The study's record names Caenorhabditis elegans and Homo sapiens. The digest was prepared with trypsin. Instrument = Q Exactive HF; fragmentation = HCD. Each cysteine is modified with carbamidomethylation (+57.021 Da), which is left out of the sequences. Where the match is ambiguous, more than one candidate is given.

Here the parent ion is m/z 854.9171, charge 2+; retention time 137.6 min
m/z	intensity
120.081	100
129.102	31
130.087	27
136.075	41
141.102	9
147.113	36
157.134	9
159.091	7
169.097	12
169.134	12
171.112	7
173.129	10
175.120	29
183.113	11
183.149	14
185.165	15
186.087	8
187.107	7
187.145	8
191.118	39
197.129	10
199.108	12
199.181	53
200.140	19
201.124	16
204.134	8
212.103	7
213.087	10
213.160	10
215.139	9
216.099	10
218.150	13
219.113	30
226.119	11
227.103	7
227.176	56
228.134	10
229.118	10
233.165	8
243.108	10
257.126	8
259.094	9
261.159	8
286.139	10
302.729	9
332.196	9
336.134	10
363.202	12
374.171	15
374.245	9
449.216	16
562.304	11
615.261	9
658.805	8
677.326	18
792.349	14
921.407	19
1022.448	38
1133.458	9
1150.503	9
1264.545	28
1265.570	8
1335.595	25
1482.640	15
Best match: none found